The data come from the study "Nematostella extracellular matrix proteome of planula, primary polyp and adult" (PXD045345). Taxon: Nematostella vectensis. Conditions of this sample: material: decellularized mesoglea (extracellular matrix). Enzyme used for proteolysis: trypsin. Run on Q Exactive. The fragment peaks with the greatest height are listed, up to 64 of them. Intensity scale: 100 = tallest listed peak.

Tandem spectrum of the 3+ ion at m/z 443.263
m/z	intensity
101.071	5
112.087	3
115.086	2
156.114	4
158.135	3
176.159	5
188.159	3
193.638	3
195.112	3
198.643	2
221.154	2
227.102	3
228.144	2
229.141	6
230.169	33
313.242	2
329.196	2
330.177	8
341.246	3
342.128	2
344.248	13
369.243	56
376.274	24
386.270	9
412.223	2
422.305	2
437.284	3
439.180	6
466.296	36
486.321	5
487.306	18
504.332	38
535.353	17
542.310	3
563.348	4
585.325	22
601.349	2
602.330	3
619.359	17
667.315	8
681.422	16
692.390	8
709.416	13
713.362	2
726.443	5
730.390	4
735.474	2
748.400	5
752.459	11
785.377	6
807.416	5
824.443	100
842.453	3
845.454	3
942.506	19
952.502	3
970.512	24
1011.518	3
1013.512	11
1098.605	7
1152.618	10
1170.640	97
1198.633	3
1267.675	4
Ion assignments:
y1: 376.274
y2: 504.332
y3: 619.359
y4: 748.400
y5: 845.454
y6: 942.506
b1: 386.270
b1^2: 193.638
b4: 709.416
b5: 824.443
b6: 952.502
y2-H2O: 486.321
y2-NH3: 487.306
y3-H2O: 601.349
y3-NH3: 602.330
y4-H2O: 730.390
b2-NH3: 466.296
b3-NH3: 563.348
b4-NH3: 692.390
b5-NH3: 807.416
a4: 681.422
internal-PP: 195.112
internal-PE: 227.102
internal-PED: 342.128
internal-PPED: 439.180
Q immonium: 101.071
R-NH3 immonium: 112.087
whole tag: 230.169
Best candidate: (tmt)-RPPEDQK(tmt), firm
Modifications: a TMT 6/10/11-plex tag on the N-terminus and a TMT 6/10/11-plex tag on K7 | Theoretical neutral mass: 1326.7661 Da | Bond coverage: 6 of 6 | Organism: Nematostella vectensis | Measured neutral mass: 1326.767 Da | Residues whose order the peaks leave open: none